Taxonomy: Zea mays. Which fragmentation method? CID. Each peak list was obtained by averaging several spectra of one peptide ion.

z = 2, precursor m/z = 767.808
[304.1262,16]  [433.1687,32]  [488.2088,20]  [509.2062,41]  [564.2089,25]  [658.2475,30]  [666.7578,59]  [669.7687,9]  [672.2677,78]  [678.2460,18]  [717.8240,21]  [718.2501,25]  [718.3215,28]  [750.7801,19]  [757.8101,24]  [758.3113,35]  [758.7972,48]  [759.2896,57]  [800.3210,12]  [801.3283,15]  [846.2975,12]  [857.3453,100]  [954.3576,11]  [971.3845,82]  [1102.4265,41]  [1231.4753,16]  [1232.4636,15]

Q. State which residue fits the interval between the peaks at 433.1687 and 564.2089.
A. gap=131.0402; residue=methionine (M); residue mass=131.0405

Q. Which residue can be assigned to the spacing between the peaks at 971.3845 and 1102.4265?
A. Here the gap is 131.0420, a match for methionine (M) with its residue mass of 131.0405.

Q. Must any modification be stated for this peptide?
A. Affirmative: carbamidomethylation on C10.

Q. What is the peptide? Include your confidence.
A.
1. AMTEMNGQYC(+57.02)SSR, very strong

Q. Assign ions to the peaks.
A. b3 = 304.1262, b4 = 433.1687, y4 = 509.2062, b5 = 564.2089, y11-NH3 2+ = 658.2475, y11 2+ = 666.7578, y5 = 672.2677, b6 = 678.2460, b7-NH3 = 718.2501, p-H2O 2+ = 758.7972, p-NH3 2+ = 759.2896, y6 = 800.3210, b8-NH3 = 846.2975, y7 = 857.3453, y8-NH3 = 954.3576, y8 = 971.3845, y9 = 1102.4265, y10 = 1231.4753, y10 isotope = 1232.4636

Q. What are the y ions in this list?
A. y4, y5, y6, y7, y8, y9, y10 and y11.

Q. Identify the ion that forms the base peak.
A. That's y7 at m/z 857.3453, in other words the last 7 residues (GQYCSSR), charge 1+.

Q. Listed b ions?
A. b3, b4, b5 and b6.

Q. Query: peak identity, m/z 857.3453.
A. That peak, m/z 857.3453, is y7: the last 7 residues (GQYCSSR), charge 1+.